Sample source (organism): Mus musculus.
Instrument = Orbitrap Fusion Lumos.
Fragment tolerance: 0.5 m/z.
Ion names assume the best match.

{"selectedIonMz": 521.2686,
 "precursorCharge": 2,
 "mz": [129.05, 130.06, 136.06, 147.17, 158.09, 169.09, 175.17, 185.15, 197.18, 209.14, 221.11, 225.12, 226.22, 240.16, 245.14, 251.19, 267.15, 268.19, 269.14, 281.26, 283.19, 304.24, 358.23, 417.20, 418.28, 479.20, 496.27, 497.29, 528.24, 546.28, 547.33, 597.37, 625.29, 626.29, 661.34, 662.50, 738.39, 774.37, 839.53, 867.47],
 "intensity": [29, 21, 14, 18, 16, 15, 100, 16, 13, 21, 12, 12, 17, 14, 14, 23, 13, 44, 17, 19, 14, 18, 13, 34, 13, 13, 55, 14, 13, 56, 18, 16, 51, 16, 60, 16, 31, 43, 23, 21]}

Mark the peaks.
158.09  y1-NH3
175.17  y1
240.16  a2
251.19  b2-NH3
268.19  b2
304.24  y2
417.20  y3
418.28  y3 13C
479.20  b4-NH3
496.27  b4
497.29  b4 13C
546.28  y4
547.33  y4 13C
597.37  a5
625.29  b5
626.29  b5 13C
661.34  y5
662.50  y5 13C
738.39  b6
774.37  y6
867.47  b7

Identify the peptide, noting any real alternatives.
- (pyro)-QRIDELER - very high

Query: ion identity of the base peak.
The peak at m/z 175.17 is y1: the last residue (R), charge 1+.

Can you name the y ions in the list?
y1, y2, y3, y4, y5 and y6.